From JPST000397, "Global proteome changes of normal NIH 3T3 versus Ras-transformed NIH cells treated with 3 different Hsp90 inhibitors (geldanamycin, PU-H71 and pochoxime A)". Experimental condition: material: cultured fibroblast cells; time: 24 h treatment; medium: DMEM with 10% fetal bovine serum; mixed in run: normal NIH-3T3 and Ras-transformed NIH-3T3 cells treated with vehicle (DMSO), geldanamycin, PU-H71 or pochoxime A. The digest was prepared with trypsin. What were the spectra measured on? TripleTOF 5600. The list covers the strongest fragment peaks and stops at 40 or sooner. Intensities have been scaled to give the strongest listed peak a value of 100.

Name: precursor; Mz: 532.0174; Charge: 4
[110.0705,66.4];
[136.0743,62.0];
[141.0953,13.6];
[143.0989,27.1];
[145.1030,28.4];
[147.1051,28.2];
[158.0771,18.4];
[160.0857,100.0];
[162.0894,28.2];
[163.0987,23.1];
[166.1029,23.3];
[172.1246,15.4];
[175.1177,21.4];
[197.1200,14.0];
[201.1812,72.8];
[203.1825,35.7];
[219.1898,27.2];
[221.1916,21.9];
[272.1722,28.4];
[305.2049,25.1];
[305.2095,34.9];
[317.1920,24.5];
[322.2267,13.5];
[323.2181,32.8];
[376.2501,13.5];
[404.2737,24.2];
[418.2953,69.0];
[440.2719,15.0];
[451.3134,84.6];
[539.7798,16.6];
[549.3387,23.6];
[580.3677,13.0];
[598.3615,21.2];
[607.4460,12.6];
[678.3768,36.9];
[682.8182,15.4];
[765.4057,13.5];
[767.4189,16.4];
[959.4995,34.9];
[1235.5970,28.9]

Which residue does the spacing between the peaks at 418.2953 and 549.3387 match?
Observed difference: 131.0434. Matching residue: methionine (M). Residue mass: 131.0405.

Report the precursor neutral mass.
Neutral mass: 2124.040 Da; formula: (m/z − 1.00728) × 4.

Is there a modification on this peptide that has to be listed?
Yes. Reportable: an iTRAQ 8-plex tag on the N-terminus, oxidation on M11 and an iTRAQ 8-plex tag on K12.

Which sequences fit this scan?
[+304.2054]-LMESHGFEEYM[+15.9949]K[+304.2054], probability 0.99

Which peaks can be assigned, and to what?
110.0705 = immonium H | 136.0743 = immonium Y | 305.2095 = cleaved tag | 418.2953 = b1 | 451.3134 = y1 | 549.3387 = b2 | 598.3615 = y2 | 678.3768 = b3 | 682.8182 = b9++ | 765.4057 = b4 | 959.4995 = b6 | 1235.5970 = b8